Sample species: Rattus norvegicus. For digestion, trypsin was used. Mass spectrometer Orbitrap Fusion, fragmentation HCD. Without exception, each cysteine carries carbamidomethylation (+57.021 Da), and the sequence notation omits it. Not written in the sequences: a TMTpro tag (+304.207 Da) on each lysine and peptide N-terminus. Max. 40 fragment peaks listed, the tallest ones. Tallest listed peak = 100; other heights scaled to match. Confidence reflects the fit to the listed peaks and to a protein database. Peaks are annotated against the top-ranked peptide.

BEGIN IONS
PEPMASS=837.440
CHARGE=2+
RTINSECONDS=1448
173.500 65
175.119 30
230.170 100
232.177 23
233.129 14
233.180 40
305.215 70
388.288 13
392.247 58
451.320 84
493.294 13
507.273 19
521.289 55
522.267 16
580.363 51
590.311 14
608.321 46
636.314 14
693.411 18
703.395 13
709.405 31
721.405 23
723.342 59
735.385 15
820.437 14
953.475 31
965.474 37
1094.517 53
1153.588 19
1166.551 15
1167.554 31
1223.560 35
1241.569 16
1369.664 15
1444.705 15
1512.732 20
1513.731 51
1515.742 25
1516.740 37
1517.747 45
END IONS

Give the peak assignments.
451.320: y1 +K, 580.363: y2 +E, 709.405: y3 +E, 953.475: y5 +DE, 1153.588: y7 +SL, 392.247: b1 +S, 521.289: b2 +E, 608.321: b3 +S, 721.405: b4 +L, 965.474: b6 +DE, 1094.517: b7 +E, 1223.560: b8 +E, 820.437: y4-H2O, 590.311: b3-H2O, 703.395: b4-H2O, 493.294: a2, 693.411: a4, 305.215: intact tag

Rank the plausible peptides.
SESLDEEEK
Match probability: 0.99